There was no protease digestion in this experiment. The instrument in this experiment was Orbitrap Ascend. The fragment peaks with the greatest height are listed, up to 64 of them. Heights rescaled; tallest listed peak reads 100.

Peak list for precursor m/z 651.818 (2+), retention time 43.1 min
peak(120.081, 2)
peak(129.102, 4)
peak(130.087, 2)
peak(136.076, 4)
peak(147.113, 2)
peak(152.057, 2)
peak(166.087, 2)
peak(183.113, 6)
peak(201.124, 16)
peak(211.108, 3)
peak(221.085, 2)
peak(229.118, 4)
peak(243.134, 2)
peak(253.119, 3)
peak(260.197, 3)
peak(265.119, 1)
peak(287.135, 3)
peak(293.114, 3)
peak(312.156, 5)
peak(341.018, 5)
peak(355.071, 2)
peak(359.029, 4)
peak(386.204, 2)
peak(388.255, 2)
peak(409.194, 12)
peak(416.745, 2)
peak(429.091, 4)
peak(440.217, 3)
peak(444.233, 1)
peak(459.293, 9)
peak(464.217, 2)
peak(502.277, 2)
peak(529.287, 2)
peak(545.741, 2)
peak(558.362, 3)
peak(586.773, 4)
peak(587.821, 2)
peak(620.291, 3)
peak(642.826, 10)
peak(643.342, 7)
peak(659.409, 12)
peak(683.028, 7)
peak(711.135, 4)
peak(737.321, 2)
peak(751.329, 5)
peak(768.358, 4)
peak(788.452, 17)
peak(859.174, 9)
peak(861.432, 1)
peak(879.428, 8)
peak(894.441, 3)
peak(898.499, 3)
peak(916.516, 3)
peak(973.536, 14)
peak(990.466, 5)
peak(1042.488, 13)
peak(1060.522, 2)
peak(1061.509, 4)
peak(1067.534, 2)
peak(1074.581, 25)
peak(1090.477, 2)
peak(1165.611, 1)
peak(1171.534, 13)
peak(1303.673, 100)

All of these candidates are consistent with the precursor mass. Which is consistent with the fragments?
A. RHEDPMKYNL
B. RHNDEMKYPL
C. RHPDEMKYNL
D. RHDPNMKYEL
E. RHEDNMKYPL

D, RHDPNMKYEL.

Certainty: near certain
Matched peaks: [(136.076, "imm. Y"), (243.134, "y2-H2O"), (409.194, "b3"), (440.217, "b7++"), (620.291, "b5"), (751.329, "b6"), (879.428, "b7"), (894.441, "y7"), (1042.488, "b8"), (1171.534, "b9")]